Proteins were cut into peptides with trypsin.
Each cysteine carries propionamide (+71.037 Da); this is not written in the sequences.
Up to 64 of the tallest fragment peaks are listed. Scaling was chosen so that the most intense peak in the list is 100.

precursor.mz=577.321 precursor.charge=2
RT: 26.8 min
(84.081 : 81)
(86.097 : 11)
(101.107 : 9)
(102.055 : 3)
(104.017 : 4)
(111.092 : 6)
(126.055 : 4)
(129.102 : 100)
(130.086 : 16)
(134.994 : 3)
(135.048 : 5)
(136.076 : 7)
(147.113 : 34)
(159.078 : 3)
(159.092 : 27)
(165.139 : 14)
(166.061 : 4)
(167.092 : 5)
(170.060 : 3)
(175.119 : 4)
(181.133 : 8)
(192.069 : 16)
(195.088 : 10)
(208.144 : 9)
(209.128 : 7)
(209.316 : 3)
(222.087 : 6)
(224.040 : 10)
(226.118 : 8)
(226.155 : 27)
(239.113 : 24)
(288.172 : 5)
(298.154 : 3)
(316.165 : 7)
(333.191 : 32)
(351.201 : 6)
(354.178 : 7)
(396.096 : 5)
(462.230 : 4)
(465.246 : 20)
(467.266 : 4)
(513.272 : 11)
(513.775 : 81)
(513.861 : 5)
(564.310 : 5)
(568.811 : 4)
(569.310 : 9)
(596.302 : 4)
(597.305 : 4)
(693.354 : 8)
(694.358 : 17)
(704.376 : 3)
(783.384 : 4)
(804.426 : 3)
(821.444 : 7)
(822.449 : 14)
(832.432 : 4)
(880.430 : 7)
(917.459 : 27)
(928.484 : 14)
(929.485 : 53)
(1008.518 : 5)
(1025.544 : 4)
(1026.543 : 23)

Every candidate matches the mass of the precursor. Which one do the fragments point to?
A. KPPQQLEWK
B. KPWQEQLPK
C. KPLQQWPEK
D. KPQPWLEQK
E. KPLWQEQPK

KPPQQLEWK, candidate A.

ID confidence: 99%
Ion assignments:
- 84.081: immonium K-NH3
- 86.097: immonium L/I
- 101.107: a1
- 102.055: immonium E
- 129.102: y1-H2O
- 130.086: y1-NH3
- 147.113: y1
- 159.092: immonium W
- 208.144: b2-H2O
- 209.128: b2-NH3
- 226.155: b2
- 316.165: y2-NH3
- 333.191: y2
- 354.178: int PQQ
- 462.230: y3
- 513.272: y8²⁺
- 564.310: int PPQQL
- 568.811: parent-NH3²⁺
- 596.302: int PQQLE
- 693.354: int PPQQLE
- 804.426: b7-NH3
- 821.444: b7
- 928.484: y7
- 1008.518: y8-NH3
- 1025.544: y8